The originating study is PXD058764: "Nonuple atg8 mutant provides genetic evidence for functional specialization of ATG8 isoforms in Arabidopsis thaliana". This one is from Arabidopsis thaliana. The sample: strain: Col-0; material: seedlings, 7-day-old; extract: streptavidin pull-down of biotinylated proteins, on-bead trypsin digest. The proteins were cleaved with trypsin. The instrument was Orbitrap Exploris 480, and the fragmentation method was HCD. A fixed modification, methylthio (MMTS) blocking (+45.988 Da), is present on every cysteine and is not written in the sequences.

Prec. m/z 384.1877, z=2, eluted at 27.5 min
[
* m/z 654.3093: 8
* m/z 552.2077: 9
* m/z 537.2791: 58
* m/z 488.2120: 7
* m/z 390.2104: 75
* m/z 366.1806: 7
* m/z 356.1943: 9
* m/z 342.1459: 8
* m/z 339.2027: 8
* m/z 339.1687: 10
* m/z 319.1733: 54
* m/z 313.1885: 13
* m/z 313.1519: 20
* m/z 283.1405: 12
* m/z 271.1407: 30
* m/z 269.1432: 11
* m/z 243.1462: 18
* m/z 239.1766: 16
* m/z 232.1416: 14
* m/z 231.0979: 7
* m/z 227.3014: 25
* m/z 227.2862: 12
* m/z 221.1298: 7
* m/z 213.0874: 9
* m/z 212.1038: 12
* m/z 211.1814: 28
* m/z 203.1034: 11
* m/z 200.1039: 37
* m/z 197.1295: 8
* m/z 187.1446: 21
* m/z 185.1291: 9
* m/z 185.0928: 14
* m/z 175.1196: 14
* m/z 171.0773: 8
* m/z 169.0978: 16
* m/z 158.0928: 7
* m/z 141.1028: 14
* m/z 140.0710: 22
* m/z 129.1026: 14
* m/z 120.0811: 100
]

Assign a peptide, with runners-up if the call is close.
* ETFASGR 0.98

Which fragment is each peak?
120.0811: imm(F) | 158.0928: y1-NH3 | 175.1196: y1 | 203.1034: a2 | 213.0874: b2-H2O | 231.0979: b2 | 232.1416: y2 | 269.1432: y5++ | 319.1733: y3 | 390.2104: y4 | 537.2791: y5

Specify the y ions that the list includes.
y1, y2, y3, y4 and y5.

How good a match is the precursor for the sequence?
The m/z calculates to 384.1878, so the error is -0.2 ppm.